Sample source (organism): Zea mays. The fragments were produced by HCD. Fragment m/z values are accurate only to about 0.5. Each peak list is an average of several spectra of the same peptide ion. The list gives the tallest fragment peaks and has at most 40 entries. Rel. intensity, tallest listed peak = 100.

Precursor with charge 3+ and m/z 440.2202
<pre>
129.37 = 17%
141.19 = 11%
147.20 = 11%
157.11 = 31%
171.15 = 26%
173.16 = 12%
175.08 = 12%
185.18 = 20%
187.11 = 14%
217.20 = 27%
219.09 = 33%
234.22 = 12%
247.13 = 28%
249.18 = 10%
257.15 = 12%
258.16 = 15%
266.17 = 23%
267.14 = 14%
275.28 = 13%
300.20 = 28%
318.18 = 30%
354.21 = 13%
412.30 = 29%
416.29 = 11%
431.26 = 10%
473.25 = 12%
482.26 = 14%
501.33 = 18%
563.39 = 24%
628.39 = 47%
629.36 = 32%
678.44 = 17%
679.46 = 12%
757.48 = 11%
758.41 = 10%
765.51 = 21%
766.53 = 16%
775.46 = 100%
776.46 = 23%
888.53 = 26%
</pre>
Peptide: IADMIFSEHQK
Confidence in the match: firm, 99%
Runners-up: none
Modifications: none; Chemical formula: C58H91N15O18S; Theoretical neutral mass: 1317.6387 Da; Bond coverage: 8 of 10; Order not shown by the fragments: I1-A2, S7-E8
Interpreted peaks:
  147.20 y1
  157.11 a2
  185.18 b2
  258.16 y2-NH3
  275.28 y2
  300.20 b3
  412.30 y3
  431.26 b4
  501.33 y8-H2O^2
  628.39 y5
  775.46 y6
  776.46 y6 isotope
  888.53 y7